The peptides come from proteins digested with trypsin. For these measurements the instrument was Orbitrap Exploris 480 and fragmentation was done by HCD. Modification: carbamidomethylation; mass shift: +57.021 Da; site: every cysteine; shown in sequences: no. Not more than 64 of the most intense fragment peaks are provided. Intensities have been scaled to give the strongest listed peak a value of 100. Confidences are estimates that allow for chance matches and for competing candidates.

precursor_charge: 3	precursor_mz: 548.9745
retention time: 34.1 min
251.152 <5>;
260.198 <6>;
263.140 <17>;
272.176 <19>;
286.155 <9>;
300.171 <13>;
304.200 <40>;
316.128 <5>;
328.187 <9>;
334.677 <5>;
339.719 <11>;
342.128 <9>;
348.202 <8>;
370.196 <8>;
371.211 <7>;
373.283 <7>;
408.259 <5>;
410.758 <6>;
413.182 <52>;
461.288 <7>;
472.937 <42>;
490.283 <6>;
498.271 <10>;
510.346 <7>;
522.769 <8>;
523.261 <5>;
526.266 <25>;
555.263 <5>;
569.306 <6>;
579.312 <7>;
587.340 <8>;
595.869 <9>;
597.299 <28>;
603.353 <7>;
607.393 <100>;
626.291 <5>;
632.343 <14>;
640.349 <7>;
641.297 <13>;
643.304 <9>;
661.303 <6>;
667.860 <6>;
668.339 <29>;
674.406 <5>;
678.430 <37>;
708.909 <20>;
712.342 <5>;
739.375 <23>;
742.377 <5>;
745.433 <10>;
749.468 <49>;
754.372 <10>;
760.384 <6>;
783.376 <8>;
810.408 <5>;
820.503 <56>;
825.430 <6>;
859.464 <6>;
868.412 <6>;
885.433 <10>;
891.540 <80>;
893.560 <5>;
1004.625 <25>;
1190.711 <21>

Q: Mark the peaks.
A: 260.198 is y2 +LK; 373.283 is y3 +L; 510.346 is y4 +H; 607.393 is y5 +P; 304.200 is y5++; 678.430 is y6 +A; 339.719 is y6++; 749.468 is y7 +A; 820.503 is y8 +A; 410.758 is y8++; 891.540 is y9 +A; 1004.625 is y10 +L; 1190.711 is y11 +W; 708.909 is y13++ +PE; 472.937 is y13+++; 641.297 is b5; 754.372 is b6 +L; 825.430 is b7 +A; 587.340 is y11-NH3++; 251.152 is HL internal; 272.176 is WL-CO internal; 300.171 is WL internal; 316.128 is EW internal; 342.128 is DPE internal; 348.202 is PHL internal; 371.211 is WLA internal; 413.182 is PEW internal; 461.288 is PHLL internal; 526.266 is PEWL internal; 668.339 is PEWLAA internal

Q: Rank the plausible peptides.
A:
1) LDPEWLAAAAPHLLK	99%